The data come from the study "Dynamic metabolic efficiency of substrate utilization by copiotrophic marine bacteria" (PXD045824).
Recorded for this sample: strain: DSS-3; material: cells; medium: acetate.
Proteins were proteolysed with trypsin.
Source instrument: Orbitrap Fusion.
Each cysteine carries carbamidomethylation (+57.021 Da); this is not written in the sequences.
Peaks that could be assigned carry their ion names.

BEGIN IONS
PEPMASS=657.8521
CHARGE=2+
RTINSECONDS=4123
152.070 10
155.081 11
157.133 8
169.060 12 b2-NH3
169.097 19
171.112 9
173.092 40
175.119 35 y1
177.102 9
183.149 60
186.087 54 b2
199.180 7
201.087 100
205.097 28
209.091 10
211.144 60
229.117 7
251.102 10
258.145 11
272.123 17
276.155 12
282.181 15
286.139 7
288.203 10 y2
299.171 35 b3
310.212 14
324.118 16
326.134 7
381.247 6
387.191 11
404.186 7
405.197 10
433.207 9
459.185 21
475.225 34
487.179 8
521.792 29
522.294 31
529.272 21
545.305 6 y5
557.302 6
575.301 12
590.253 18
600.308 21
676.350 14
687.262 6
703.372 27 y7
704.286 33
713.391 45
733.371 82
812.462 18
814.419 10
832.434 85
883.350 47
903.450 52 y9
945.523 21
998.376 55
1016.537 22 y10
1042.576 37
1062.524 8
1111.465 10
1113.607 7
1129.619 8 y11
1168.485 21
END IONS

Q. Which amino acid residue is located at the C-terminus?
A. Arginine, R.

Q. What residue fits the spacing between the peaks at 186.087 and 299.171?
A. Gap of 113.084 observed, consistent with residue mass 113.084 for leucine or isoleucine (L/I).

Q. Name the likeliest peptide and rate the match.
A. GQLIAEGTGAEIR
Certainty: strong, 95%
Alternatives: nothing close
Probable second peptide in the scan: AEAPLVGTGIEEK [z=2] - b2 201.087, b3 272.123, y2 276.155, y3 405.197, y5 575.301, y6 676.350, y7 733.371, y8 832.434, y9 945.523, y10 1042.576, y11 1113.607